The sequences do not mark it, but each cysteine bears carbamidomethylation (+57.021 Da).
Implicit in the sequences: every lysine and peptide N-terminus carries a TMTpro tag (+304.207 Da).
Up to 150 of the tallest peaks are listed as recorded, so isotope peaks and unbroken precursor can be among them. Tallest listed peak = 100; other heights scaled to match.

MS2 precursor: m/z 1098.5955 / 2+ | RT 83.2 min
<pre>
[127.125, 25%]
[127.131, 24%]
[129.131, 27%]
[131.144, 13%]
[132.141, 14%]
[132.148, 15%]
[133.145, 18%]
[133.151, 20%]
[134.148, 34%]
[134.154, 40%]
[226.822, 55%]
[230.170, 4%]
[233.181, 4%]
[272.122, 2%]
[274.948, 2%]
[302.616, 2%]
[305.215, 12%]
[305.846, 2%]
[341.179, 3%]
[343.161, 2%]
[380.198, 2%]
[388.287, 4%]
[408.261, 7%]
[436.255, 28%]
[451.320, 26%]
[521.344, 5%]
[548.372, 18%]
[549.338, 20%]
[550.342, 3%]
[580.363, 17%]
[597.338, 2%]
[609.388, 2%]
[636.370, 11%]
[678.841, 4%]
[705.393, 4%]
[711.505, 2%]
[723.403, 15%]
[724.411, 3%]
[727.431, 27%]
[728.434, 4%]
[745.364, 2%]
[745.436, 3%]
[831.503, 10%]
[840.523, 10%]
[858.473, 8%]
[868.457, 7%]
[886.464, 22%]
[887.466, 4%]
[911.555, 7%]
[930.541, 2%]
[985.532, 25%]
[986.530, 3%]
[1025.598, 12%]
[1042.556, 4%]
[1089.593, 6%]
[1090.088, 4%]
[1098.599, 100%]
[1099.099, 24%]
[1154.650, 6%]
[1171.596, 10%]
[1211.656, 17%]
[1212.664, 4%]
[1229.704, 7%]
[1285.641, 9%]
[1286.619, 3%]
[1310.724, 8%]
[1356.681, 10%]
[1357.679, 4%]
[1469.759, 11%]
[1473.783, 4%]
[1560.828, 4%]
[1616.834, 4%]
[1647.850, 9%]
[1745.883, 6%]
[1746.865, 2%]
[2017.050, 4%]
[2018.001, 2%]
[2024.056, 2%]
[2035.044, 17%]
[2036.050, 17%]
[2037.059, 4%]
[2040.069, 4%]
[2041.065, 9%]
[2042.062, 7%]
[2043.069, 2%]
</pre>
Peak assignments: 451.320 y1, 580.363 y2, 727.431 y3, 840.523 y4, 911.555 y5, 1025.598 y6, 1154.650 y7, 1211.656 y8, 1310.724 y9, 1473.783 y10, 1560.828 y11, 1647.850 y12, 436.255 b1, 549.338 b2, 636.370 b3, 723.403 b4, 886.464 b5, 985.532 b6, 1042.556 b7, 1171.596 b8, 1285.641 b9, 1356.681 b10, 1469.759 b11, 1616.834 b12, 1745.883 b13, 705.393 b4-H2O, 868.457 b5-H2O, 408.261 a1, 521.344 a2, 858.473 a5, 1089.593 precursor-H2O++, 1098.599 precursor++, 305.215 cleaved tag, 127.125 tag reporter, 127.131 tag reporter, 129.131 tag reporter, 131.144 tag reporter, 132.141 tag reporter, 132.148 tag reporter, 133.145 tag reporter, 133.151 tag reporter, 134.148 tag reporter, 134.154 tag reporter, 550.342 b2 M+1, 724.411 b4 M+1, 728.434 y3 M+1, 887.466 b5 M+1, 986.530 b6 M+1, 1090.088 precursor-H2O++ M+1, 1099.099 precursor++ M+1, 1212.664 y8 M+1, 1357.679 b10 M+1
Likeliest peptide: MISSYVGENALFEK
How sure: near certain, 99%
Competing matches: none
Mods: only the fixed ones
Calculated monoisotopic mass: 2195.1793 Da
Mass error: -1.3 ppm
Organism: Bdellovibrio bacteriovorus
Residues the ladder does not order: none

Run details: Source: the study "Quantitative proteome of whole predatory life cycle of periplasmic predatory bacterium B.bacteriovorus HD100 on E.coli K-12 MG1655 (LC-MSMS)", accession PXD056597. This sample is of Bdellovibrio bacteriovorus HD100 origin. Proteins were subjected to digestion with trypsin. The instrument in this experiment was Orbitrap Fusion Lumos.